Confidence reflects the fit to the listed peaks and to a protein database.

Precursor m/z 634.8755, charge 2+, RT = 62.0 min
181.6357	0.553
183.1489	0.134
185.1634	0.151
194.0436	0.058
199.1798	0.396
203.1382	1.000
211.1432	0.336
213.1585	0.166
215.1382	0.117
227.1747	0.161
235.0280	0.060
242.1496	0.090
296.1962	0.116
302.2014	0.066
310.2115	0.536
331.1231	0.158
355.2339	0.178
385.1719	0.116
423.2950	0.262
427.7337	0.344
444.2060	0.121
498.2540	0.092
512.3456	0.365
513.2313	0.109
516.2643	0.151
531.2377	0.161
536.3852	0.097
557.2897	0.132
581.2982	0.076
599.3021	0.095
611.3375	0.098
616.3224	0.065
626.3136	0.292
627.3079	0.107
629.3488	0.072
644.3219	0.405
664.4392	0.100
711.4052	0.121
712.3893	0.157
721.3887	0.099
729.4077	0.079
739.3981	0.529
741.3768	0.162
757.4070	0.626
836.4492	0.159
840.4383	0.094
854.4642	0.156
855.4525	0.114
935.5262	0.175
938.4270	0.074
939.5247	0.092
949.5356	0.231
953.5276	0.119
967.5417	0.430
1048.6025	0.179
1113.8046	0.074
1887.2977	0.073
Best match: LIQSDSIPLVLA
Confidence in the match: near certain, 99%
Other contenders: none found
Mods: none; Mass error: -1.8 ppm; Cleavages seen: 8 of 11; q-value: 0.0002; Protein match: Vacuolar protein 8 (VAC8, P39968); Residues: 300-311; Neutral mass: 1267.736 Da; Residues the ladder does not order: S4-D5, L11-A12
Peak labels:
mz,ion
183.1489,IP-CO internal
185.1634,LV-CO internal
199.1798,a2
203.1382,y2
211.1432,IP internal
213.1585,LV internal
227.1747,b2
242.1496,IQ internal
310.2115,PLV internal
331.1231,QSD internal
355.2339,b3
423.2950,IPLV internal
444.2060,IQSD internal
512.3456,y5
557.2897,b5
626.3136,b6-H2O
644.3219,b6
729.4077,a7
739.3981,b7-H2O
757.4070,b7
836.4492,b8-H2O
854.4642,b8
949.5356,b9-H2O
967.5417,b9
1048.6025,b10-H2O

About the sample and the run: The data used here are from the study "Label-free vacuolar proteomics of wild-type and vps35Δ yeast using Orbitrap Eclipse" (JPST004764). Organism: Saccharomyces cerevisiae. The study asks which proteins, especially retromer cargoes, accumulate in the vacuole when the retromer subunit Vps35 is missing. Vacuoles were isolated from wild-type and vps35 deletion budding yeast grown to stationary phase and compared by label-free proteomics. Experimental condition: strain: BY4741; material: isolated vacuoles; genotype: wild type; time: stationary phase. Proteins were digested with trypsin. The fragmentation method was HCD, and the measurements were made on Orbitrap Eclipse.